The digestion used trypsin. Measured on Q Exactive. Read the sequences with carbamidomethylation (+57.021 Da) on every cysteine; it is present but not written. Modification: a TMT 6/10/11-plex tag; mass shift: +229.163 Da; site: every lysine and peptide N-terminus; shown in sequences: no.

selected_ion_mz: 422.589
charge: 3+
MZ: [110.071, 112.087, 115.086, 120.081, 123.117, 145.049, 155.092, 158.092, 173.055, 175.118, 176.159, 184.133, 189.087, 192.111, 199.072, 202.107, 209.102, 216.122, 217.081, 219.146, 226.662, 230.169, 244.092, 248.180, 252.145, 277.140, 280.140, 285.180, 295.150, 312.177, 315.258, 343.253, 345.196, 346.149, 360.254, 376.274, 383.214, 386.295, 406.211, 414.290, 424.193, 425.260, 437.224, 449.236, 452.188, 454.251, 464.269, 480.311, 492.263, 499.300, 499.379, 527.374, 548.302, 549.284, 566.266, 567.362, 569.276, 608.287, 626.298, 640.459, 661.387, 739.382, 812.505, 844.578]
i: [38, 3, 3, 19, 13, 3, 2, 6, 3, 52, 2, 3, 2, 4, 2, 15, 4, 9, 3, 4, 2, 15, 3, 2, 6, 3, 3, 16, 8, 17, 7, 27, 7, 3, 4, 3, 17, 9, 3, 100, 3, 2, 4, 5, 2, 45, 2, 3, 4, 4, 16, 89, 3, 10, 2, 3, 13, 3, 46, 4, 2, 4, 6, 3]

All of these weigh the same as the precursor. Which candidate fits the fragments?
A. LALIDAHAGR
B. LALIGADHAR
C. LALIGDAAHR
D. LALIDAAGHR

LALIGDAAHR, candidate C. b and y ions matched to peaks: 7 for A, 10 for B, 13 for C and 8 for D.

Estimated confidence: 99%
Peak assignments: 414.290 = b2, 527.374 = b3, 175.118 = y1, 626.298 = y6, 454.251 = y4, 110.071 = immonium H, 343.253 = b1, 312.177 = y2, 383.214 = y3, 499.379 = a3, 230.169 = cleaved tag, 569.276 = y5, 386.295 = a2, 295.150 = y2-NH3, 315.258 = a1, 812.505 = b6, 158.092 = y1-NH3, 192.111 = y3^2+, 739.382 = y7, 640.459 = b4, 437.224 = y4-NH3, 209.102 = internal AH, 173.055 = internal GD, 112.087 = immonium R-NH3, 608.287 = y6-H2O, 244.092 = internal GDA, 280.140 = internal AAH